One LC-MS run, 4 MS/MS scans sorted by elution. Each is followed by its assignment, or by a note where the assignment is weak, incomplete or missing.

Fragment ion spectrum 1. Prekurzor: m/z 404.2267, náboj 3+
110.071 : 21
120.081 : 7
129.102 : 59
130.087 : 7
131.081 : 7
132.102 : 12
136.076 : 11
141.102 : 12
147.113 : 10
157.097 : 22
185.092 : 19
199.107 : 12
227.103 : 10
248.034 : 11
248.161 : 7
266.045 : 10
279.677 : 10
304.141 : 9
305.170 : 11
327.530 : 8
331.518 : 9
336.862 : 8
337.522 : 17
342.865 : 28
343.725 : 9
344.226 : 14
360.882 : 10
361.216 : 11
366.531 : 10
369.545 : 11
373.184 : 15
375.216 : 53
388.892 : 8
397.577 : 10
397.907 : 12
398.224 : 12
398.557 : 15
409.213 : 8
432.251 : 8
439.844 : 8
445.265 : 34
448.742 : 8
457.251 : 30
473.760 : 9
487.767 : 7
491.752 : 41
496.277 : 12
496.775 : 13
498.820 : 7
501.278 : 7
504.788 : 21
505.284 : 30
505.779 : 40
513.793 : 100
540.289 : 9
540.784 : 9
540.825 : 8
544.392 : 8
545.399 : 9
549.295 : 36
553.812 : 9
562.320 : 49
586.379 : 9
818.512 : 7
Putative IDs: not identified
Neutral mass: 1209.658 Da

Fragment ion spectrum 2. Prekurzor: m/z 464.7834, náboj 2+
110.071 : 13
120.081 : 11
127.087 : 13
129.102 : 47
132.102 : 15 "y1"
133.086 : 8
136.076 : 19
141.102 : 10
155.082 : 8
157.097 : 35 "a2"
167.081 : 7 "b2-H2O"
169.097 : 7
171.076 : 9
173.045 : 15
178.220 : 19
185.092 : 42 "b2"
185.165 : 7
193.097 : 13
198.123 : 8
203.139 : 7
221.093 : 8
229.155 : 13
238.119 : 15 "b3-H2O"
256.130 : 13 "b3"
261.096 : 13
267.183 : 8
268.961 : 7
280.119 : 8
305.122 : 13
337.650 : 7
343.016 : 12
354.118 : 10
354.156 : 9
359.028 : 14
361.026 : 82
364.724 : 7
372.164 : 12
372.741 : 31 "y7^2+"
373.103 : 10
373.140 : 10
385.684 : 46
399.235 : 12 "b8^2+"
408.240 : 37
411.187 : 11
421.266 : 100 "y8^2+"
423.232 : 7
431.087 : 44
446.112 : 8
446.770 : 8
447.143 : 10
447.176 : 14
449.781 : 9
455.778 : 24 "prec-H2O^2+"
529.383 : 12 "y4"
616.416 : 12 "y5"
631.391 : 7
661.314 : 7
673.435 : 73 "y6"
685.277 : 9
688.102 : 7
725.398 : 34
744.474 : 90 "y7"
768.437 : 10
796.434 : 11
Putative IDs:
* SPAGSKLRL (95%)
Modifications: none; Monoisotopic mass: 927.5502 Da; Mass error: +2.2 ppm; Share of listed intensity explained: 39%; Cleavages seen: 6 of 8; Protein's organism: Homo sapiens; Neutral mass: 927.552 Da; Residues whose order the peaks leave open: K6-R8

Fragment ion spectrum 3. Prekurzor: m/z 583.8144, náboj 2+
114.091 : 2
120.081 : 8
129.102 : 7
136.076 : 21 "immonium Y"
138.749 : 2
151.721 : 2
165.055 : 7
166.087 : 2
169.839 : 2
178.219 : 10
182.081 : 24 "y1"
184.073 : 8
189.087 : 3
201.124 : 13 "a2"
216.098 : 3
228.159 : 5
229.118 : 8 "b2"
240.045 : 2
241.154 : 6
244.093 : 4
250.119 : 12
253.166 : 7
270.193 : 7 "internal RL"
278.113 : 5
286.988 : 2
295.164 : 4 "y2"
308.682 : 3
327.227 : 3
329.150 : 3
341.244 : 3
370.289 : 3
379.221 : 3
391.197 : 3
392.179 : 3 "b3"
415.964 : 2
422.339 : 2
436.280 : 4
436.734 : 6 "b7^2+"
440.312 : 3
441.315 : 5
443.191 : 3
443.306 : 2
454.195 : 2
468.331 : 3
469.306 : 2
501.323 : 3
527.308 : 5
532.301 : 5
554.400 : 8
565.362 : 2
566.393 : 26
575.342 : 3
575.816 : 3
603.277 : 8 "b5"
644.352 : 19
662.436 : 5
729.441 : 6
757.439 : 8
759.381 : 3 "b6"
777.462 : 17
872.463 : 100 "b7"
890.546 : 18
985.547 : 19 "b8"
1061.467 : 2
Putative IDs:
* IDYPNRLLY (90%)
* IRPNYIDIY (5%)
More than one peptide fits the precursor and some of the fragments.
Modifications: none; Monoisotopic mass: 1165.6132 Da; Mass error: +0.9 ppm; Share of listed intensity explained: 44%; Cleavages seen: 6 of 8; Protein's organism: Homo sapiens; Neutral mass: 1165.614 Da; Residues whose order the peaks leave open: I1-D2, P4-N5

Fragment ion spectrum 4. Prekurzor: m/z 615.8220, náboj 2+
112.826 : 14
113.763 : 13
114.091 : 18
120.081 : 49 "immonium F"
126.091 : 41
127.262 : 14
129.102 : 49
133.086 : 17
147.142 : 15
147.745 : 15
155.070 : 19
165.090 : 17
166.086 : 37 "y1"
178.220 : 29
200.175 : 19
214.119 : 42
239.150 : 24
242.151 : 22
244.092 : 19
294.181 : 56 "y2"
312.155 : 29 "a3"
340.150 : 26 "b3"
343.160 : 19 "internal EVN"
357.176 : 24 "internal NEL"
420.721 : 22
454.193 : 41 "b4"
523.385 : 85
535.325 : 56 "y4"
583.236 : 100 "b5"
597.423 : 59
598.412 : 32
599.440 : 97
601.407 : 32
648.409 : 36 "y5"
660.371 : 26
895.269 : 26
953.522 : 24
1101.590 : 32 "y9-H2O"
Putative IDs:
* [Gln->pyro-Glu]-QEVNELLQKF (90%)
Modifications: cyclisation to pyroglutamate on the N-terminus; Monoisotopic mass: 1229.6292 Da; Mass error: +0.2 ppm; Share of listed intensity explained: 39%; Cleavages seen: 6 of 9; Protein's organism: Homo sapiens; Neutral mass: 1229.629 Da; Residues whose order the peaks leave open: Q1-V3, L7-Q8

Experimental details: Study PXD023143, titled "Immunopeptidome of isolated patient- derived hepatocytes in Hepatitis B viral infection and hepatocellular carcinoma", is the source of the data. Sample: Homo sapiens. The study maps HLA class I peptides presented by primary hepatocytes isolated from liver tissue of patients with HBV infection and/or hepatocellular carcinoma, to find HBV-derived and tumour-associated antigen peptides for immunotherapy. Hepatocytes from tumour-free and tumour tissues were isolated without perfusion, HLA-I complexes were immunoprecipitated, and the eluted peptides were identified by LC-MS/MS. HLA-I immunoprecipitation from isolated hepatocytes; peptides eluted with 0.15% TFA, 10 kDa filtered, C18/HLB desalted; nanoLC (50 cm C18, 2 h gradient) on Orbitrap Fusion Lumos, positive mode, DDA with HCD fragmentation. Experimental condition: extract: HLA-I bound peptides (immunoprecipitation). The spectra come from peptides that were not subjected to protease digestion. The peptide ions were fragmented by HCD; the mass spectrometer was Orbitrap Fusion Lumos.